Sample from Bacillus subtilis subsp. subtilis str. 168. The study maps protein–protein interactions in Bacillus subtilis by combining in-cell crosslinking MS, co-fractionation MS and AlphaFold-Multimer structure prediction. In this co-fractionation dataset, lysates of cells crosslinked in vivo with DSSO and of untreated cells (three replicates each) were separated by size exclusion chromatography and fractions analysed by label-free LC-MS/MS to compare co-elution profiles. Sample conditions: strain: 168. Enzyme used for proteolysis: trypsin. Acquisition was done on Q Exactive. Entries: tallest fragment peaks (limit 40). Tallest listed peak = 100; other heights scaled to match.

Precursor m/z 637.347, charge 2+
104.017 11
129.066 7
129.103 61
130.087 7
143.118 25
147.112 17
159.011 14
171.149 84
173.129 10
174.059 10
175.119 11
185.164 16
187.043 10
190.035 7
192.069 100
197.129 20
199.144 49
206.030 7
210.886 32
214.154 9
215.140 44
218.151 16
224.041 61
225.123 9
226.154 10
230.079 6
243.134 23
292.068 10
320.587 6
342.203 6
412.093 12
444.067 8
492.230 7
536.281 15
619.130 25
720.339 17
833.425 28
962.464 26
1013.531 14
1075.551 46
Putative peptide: VVIELVESEEK
Confidence: confident, 99%
Mods: none; Elemental formula: C56H96N12O21; Calculated mass: 1272.6813 Da; Intensity explained: 39%; Bonds covered: 6 of 10; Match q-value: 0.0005; Protein match: Co-chaperonin GroES (groES, P28599); Organism: Bacillus subtilis; Residues the ladder does not order: V6-E7, S8-E10
Interpreted peaks: 129.103 y1-H2O+ | 130.087 y1-NH3+ | 147.112 y1+ | 171.149 a2+ | 199.144 b2+ | 342.203 internal-VIE | 492.230 y4+ | 720.339 y6+ | 833.425 y7+ | 962.464 y8+ | 1075.551 y9+